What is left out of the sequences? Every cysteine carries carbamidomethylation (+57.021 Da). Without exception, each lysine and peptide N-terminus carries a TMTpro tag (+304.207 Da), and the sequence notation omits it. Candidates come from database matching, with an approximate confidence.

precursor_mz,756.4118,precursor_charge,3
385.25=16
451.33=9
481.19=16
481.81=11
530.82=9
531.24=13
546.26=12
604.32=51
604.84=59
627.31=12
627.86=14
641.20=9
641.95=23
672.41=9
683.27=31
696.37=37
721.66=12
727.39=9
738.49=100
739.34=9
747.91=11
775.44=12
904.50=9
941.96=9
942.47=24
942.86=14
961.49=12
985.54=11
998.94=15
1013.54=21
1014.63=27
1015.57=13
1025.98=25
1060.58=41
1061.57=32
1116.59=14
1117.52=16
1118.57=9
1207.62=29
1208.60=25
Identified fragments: {"y11++": 604.32, "b6+": 1060.58, "b6+ iso1": 1061.57, "y11+": 1207.62, "y11+ iso1": 1208.60, "b14++": 942.47, "y3+": 385.25, "b15++": 998.94, "b4+": 775.44, "b5+": 961.49, "b9++": 672.41}
Best match: LEEVWVPGEDDPVILPR
Match probability: 90%
Modifications: only the fixed ones
Formula: C98[13C]7H164N22[15N]2O31
Theoretical neutral mass: 2266.2170 Da
Error: -1.5 ppm
Bonds covered: 6 of 16
Protein: UvrABC system protein C (uvrC, A0A291Q632)
Residues: 539-555
Protein's organism: Streptomyces formicae
Precursor neutral mass: 2266.214 Da
Stretches of unproven order: L1-V4, P7-E9, D10-I14, P16-R17

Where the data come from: The analysed material came from Streptomyces formicae. The digesting enzyme was trypsin. Run on Orbitrap Eclipse, fragmented with CID. MS2 resolution: low (0.5 m/z tolerance).